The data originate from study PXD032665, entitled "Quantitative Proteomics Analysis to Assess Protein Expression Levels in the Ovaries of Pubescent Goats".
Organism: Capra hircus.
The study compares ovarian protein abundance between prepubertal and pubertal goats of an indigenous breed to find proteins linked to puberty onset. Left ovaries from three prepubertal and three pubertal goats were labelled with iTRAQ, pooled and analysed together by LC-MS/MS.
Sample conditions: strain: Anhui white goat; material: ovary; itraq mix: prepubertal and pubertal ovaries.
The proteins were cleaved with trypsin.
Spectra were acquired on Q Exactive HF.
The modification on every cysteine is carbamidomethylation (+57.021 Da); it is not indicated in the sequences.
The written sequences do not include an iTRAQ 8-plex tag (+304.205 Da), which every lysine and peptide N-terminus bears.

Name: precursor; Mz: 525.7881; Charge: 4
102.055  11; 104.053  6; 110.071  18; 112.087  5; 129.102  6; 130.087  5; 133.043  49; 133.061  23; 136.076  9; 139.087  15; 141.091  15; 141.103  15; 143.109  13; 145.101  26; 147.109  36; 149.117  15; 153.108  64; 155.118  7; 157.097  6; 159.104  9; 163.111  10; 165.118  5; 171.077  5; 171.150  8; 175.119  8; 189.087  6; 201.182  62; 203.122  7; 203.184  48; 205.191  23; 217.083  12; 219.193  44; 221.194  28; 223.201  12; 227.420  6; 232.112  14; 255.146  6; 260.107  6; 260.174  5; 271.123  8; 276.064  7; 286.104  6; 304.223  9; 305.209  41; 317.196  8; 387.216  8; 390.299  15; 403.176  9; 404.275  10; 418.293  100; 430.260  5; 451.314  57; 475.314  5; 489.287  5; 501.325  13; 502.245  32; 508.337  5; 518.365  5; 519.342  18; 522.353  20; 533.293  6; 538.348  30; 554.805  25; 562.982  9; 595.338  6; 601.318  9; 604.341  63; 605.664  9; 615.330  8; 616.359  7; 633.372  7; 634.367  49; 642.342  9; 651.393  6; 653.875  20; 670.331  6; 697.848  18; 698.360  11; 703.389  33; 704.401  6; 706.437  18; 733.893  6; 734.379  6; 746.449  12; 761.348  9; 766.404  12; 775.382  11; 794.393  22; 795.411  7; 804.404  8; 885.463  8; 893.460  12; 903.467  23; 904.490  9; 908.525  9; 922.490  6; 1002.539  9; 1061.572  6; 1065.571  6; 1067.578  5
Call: LTDCVVMRDPASK (99%)
Share of listed intensity explained: 40% | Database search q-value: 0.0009 | Neutral mass: 2099.123 Da | Order taken from the database: R8-D9, P10-A11
Interpreted peaks: 451.314 is y1; 538.348 is y2; 706.437 is y4; 489.287 is y6(2+); 554.805 is y7(2+); 604.341 is y8(2+); 653.875 is y9(2+); 733.893 is y10(2+); 418.293 is b1; 519.342 is b2; 634.367 is b3; 794.393 is b4; 893.460 is b5; 697.848 is b9(2+); 595.338 is y8-H2O(2+); 501.325 is b2-H2O; 616.359 is b3-H2O; 390.299 is a1; 766.404 is a4; 387.216 is int(VMR); 403.176 is int(MRD); 502.245 is int(VMRD); 104.053 is immonium M; 112.087 is immonium R-NH3; 133.043 is immonium C(cam); 305.209 is intact tag